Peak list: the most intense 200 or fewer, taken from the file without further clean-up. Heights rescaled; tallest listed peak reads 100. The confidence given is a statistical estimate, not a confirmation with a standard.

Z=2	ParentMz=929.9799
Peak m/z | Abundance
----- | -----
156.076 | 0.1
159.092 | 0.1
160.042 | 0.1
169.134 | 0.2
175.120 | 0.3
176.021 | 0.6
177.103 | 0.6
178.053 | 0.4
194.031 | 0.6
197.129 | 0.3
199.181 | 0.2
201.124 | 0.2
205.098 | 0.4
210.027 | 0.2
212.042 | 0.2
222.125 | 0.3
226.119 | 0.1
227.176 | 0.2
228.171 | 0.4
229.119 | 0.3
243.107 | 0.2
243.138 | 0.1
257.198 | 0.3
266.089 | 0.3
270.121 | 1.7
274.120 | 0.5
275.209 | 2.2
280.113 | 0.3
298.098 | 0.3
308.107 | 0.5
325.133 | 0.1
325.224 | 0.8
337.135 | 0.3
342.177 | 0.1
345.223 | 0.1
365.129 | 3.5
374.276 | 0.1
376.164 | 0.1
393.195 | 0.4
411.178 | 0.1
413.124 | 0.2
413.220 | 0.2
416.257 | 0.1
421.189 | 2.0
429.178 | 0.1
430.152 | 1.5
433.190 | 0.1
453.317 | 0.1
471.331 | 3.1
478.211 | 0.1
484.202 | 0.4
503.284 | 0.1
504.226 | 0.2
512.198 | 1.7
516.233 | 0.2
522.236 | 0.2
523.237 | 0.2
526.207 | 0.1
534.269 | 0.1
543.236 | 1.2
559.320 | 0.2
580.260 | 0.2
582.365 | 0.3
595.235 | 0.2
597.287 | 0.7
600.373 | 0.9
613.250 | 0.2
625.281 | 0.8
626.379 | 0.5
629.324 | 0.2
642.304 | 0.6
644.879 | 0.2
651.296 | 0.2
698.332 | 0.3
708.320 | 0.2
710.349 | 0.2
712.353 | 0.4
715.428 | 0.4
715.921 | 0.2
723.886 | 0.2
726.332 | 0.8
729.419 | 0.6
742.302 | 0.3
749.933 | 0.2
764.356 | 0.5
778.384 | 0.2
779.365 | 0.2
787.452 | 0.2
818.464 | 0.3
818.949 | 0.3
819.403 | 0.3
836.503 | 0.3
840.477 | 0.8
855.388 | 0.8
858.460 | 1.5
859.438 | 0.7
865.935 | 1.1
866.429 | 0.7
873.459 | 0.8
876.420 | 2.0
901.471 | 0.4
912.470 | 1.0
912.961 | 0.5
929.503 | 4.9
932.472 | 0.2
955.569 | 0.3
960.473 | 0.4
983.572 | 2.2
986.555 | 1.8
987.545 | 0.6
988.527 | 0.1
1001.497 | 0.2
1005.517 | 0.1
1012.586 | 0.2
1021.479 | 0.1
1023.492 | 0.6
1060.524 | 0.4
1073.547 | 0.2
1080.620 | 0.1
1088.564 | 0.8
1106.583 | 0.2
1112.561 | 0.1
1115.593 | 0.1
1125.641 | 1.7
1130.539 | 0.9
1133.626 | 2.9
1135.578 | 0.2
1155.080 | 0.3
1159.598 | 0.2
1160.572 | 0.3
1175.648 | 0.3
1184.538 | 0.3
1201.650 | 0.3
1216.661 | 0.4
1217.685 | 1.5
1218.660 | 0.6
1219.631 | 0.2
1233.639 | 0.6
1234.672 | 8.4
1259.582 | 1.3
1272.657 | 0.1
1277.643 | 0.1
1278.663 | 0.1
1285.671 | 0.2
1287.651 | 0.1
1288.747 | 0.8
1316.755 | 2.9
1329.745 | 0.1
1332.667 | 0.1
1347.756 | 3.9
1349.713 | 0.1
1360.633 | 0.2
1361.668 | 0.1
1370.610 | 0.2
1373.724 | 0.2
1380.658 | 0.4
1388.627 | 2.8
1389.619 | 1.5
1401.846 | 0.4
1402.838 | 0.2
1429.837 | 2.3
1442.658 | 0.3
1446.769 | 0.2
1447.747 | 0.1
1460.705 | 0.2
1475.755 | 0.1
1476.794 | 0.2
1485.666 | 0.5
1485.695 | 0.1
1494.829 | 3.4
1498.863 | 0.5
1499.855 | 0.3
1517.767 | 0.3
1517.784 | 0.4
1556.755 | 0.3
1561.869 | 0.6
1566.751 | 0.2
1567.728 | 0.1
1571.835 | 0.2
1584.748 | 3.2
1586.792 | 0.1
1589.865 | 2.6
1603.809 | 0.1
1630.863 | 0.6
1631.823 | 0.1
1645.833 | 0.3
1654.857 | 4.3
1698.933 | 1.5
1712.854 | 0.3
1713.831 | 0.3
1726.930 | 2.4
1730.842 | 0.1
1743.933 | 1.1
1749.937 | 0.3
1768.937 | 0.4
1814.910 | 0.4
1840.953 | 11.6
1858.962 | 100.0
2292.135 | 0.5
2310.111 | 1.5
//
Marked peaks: 177.10 a2, 205.10 b2, 257.20 y2-H2O, 275.21 y2, 325.22 int(PVK), 337.14 a3, 365.13 b3, 374.28 y3, 421.19 int(C(+57.02)FI), 453.32 y4-H2O, 471.33 y4, 484.20 a4, 512.20 b4, 516.23 int(KEEE), 582.37 y5-H2O, 597.29 a5, 600.37 y5, 625.28 b5, 698.33 a6, 708.32 b6-H2O, 726.33 b6, 729.42 y6, 855.39 b7-H2O, 858.46 y7, 901.47 y14++, 986.56 y8, 1001.50 b8, 1130.54 b9, 1133.63 y9, 1216.66 y10-H2O, 1234.67 y10, 1259.58 b10, 1329.75 y11-H2O, 1347.76 y11, 1360.63 a11, 1370.61 b11-H2O, 1388.63 b11, 1389.62 b11 isotope, 1485.67 b12, 1494.83 y12, 1556.76 a13, 1567.73 b13-NH3, 1584.75 b13, 1654.86 y13, 1712.85 b14
Peptide: GFC(+57.02)FITFKEEEPVKK, 90%
PTMs: carbamidomethylation on C3; Chemical formula: C87H131N19O24S; Precursor mass error: +6.3 ppm; Neutral mass: 1857.945 Da

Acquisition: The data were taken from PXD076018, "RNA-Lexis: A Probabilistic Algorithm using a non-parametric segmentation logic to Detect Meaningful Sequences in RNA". Source organism: Homo sapiens. Proteins were cut into peptides with trypsin. Recorded on Orbitrap Exploris 480. The peak lists were processed by MaxQuant, which moves fragments of known charge to their 1+ m/z.